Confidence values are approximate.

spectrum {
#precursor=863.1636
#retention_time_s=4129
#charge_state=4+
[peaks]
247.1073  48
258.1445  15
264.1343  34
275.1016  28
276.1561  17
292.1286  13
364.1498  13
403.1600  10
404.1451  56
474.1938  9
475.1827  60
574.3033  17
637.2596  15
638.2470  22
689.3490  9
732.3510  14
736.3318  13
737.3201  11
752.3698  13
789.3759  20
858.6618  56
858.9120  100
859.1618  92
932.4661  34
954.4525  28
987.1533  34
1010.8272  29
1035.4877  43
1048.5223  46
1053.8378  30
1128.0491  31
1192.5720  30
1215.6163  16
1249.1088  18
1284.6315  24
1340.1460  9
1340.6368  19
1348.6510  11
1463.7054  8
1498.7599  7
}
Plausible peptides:
#1 QYEAYVQALEGKYTDLNSNDVTGLRESEEK | fairly confident
Modifications: none
Elemental formula: C148H229N39O56
Monoisotopic mass: 3448.6270 Da
Error: -0.5 ppm
Intensity explained: 82%
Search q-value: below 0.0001
Observed mass: 3448.625 Da
Peak identities: {"y2": 276.16, "y9": 1048.52, "y10^2+": 574.30, "y13": 1463.71, "y13^2+": 732.35, "y14^2+": 789.38, "y18^2+": 1035.49, "y20^2+": 1128.05, "y20^3+": 752.37, "y21^2+": 1192.57, "y22^2+": 1249.11, "y23^2+": 1284.63, "y24^2+": 1348.65, "y25^3+": 932.47, "b2": 292.13, "y2-H2O": 258.14, "y24-NH3^2+": 1340.15, "b2-NH3": 275.10, "b3-H2O": 403.16, "b3-NH3": 404.15, "b4-H2O": 474.19, "b4-NH3": 475.18, "b5-H2O": 637.26, "b5-NH3": 638.25, "b6-H2O": 736.33, "b6-NH3": 737.32, "a2": 264.13, "precursor-H2O^4+": 858.66, "precursor-NH3^4+": 858.91, "internal YEA": 364.15, "precursor-NH3^4+ iso1": 859.16, "y24-NH3^2+ iso1": 1340.64}

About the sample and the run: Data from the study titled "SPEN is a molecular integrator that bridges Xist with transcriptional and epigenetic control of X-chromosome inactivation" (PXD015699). Sampled organism(s): Mus musculus. Sample conditions: material: nuclear extract; extract: GFP-trap immunoprecipitate. For digestion, trypsin was used. Recorded with HCD fragmentation (instrument: Q Exactive HF-X).